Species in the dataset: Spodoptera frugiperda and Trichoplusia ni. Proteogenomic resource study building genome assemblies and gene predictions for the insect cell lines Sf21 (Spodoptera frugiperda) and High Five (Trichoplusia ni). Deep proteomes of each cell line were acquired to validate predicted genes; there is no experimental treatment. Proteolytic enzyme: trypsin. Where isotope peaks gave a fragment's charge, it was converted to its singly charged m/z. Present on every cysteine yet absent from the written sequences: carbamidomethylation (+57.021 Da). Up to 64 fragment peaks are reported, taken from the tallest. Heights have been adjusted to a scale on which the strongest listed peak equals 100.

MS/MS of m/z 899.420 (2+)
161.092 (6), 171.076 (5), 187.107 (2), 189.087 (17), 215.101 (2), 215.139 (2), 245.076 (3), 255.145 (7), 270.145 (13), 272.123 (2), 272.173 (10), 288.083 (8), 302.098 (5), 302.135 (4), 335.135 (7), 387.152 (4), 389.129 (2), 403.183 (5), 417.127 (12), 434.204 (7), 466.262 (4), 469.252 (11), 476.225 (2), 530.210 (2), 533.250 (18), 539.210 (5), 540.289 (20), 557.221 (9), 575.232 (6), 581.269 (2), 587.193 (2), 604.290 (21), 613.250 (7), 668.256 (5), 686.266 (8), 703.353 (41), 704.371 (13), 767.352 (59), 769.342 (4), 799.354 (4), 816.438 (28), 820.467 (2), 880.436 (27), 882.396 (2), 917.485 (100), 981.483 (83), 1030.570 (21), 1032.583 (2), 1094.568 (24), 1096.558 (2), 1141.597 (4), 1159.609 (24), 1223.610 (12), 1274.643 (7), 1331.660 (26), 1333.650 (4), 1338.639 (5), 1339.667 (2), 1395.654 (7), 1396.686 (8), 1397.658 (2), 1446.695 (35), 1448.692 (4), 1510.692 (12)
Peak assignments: 272.17 [y2], 476.23 [y4], 533.25 [y5], 604.29 [y6], 767.35 [y7], 880.44 [y8], 981.48 [y9], 1094.57 [y10], 1223.61 [y11], 1338.64 [y12], 1395.65 [y13], 1510.69 [y14], 189.09 [b2], 403.18 [b4], 575.23 [b6], 255.15 [y2-NH3], 469.25 [y5-CH4SO], 540.29 [y6-CH4SO], 703.35 [y7-CH4SO], 816.44 [y8-CH4SO], 917.49 [y9-CH4SO], 1030.57 [y10-CH4SO], 1159.61 [y11-CH4SO], 1274.64 [y12-CH4SO], 1331.66 [y13-CH4SO], 1446.70 [y14-CH4SO], 171.08 [b2-H2O], 270.15 [b3-H2O], 557.22 [b6-H2O], 686.27 [b7-H2O], 799.35 [b8-H2O], 161.09 [a2], 187.11 [internal SV], 215.10 [internal VD], 215.14 [internal IT], 245.08 [internal DE], 272.12 [internal VDG], 288.08 [internal DGD], 302.10 [internal GDE], 302.14 [internal SVD], 387.15 [internal VDGD], 417.13 [internal DGDE]
Possible sequences: {"TSVDGDEITIYAGGM[Oxidation]PR": 0.99}
Modifications: oxidation on M15
Chemical formula: C75H120N20O29S
Explained intensity: 89%
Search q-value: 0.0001
Observed mass: 1796.825 Da
Order not shown by the fragments: T1-S2, G14-M15, P16-R17